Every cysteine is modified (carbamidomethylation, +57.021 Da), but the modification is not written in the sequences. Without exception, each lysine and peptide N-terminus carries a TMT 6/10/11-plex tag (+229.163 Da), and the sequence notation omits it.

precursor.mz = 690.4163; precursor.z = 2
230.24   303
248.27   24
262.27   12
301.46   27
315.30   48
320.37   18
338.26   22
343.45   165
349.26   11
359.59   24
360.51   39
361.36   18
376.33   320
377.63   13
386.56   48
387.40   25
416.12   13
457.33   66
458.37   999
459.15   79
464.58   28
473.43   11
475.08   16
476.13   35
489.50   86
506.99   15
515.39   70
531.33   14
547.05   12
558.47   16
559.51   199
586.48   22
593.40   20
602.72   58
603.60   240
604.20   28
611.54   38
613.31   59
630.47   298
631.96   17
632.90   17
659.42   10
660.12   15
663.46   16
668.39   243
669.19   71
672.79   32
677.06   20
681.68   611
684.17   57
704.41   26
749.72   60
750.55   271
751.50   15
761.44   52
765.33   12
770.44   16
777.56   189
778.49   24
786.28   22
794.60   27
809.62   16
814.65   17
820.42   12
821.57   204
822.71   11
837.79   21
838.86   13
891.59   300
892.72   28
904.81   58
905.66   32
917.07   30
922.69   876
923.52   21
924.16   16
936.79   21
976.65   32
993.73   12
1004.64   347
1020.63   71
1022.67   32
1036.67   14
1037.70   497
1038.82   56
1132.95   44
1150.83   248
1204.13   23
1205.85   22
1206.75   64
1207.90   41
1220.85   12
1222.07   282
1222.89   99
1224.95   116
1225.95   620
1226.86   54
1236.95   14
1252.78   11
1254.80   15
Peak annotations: [(376.33, "y1 +K"), (489.50, "y2 +L"), (603.60, "y3 +N"), (750.55, "y4 +F"), (821.57, "y5 +A"), (922.69, "y6 +T"), (1037.70, "y7 +D"), (343.45, "b1 +L"), (458.37, "b2 +D"), (559.51, "b3 +T"), (630.47, "b4 +A"), (777.56, "b5 +F"), (891.59, "b6 +N"), (1004.64, "b7 +L"), (586.48, "y3-NH3"), (1020.63, "y7-NH3"), (315.30, "a1"), (976.65, "a7"), (681.68, "precursor-H2O++"), (751.50, "y4 13C"), (778.49, "b5 13C"), (822.71, "y5 13C"), (892.72, "b6 13C"), (923.52, "y6 13C"), (1038.82, "y7 13C")]
Assignment: LDTAFNLK
Certainty: almost certain, 99%
Close rivals: none
Calculated mass: 1378.8226 Da; Explained intensity: 61%; Protein: 2-oxoglutarate dehydrogenase-like, mitochondrial (Ogdhl, E9Q7L0); Position in protein: 1015-1022; Organism: Mus musculus; Cleavage: one end was not made by the enzyme; Order not fixed by the main ion series: none

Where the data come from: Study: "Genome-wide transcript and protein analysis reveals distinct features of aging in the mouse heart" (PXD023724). Sample from Mus musculus. Recorded for this sample: strain: Diversity Outbred; material: heart; mixed in run: 10 mice of ages 6, 12 and 18 months, both sexes. Protease: trypsin. Peptides were fragmented with CID and the spectra were recorded on Orbitrap Fusion. The fragment scans are low resolution (about ±0.5 m/z).